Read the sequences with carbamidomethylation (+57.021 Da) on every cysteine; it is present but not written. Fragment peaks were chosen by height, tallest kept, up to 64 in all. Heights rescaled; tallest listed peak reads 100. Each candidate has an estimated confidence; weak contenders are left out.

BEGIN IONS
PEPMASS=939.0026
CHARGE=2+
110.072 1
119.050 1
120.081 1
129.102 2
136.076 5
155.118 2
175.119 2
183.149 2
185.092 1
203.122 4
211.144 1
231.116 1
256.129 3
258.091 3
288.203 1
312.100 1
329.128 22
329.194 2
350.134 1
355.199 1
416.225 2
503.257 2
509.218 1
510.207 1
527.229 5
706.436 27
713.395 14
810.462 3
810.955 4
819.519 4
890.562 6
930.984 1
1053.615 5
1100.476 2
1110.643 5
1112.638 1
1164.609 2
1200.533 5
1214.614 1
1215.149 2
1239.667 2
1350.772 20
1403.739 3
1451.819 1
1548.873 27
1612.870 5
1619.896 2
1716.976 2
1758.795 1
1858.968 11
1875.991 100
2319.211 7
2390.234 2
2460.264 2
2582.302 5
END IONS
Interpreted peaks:
mz,ion
175.119,y1
329.194,y3
416.225,y4
503.257,y5
713.395,y7
1053.615,y10
1350.772,y13
1451.819,y14
1548.873,y15
810.462,y16^2
1716.976,y17
258.091,b2
329.128,b3
527.229,b5
1164.609,b11
509.218,b5-H2O
Plausible peptides: {"CPAPTPSLLNIPLSSPGR": "99%"}
Chemical formula: C82H137N23O25S | Error: +1.6 ppm | Matched intensity: 33% | Bonds covered: 11 of 17 | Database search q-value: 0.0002 | Source protein: Voltage-gated inwardly rectifying potassium channel KCNH2 (KCNH2, Q12809) | Residues: 1015-1032 | Taxon: Homo sapiens | Neutral mass: 1875.991 Da

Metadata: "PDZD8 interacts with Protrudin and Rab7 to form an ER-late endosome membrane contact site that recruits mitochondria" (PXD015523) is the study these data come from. Sample species: Homo sapiens. Recorded for this sample: strain: HCT116; material: cells; treatment: DSP crosslinking; extract: immunoprecipitation, on-bead tryptic digest. Digestion protease: trypsin. MS instrument: Q Exactive Plus. Peaks come from MaxQuant's processed lists, in which most multiply charged fragments are given as 1+.